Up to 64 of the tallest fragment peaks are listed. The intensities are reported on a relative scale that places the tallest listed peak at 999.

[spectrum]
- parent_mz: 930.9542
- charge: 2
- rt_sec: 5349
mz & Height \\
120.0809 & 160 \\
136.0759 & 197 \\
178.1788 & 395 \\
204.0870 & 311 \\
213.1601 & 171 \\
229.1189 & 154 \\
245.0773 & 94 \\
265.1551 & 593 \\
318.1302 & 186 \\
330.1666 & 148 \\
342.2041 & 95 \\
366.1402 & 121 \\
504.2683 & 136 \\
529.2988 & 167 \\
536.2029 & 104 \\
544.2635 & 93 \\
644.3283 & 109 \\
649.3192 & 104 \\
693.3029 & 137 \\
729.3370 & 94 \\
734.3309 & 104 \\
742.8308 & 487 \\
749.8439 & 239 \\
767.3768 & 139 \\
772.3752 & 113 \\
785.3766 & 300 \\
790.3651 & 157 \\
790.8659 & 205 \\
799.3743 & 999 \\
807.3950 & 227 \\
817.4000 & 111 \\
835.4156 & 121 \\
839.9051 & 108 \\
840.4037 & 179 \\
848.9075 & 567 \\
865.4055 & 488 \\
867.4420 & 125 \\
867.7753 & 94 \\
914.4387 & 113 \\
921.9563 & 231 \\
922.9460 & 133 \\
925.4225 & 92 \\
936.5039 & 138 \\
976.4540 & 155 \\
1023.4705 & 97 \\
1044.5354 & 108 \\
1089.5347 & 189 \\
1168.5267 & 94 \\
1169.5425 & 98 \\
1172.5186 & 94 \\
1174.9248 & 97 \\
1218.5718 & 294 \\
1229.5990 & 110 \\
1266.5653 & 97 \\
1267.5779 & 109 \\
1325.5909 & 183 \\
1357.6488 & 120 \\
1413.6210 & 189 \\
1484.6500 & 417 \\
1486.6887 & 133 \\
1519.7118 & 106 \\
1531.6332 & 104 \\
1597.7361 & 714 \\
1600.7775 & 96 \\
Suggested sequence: IDLSDVELDDLEKDEL
How sure: 0.99
Modifications: none; Precursor mass error: +2.7 ppm; Bonds covered: 9 of 15; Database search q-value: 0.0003; Order not shown by the fragments: I1-D2, S4-D5, D9-E12, K13-D14
Ions assigned:
y4	504.2683
y8	976.4540
y9	1089.5347
y10	1218.5718
y13	1519.7118
b2	229.1189
b3	342.2041
b5	544.2635
b7	772.3752
b12	1357.6488
b14	1600.7775
b15++	865.4055
b8-H2O	867.4420
precursor-H2O++	921.9563

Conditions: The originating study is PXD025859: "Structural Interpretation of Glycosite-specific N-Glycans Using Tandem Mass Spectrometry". The sample: organism: Mus musculus; material: brain; treatment: sialidase. Digestion of the proteins employed trypsin. Tandem mass spectra were obtained on Orbitrap Fusion Lumos by means of HCD fragmentation.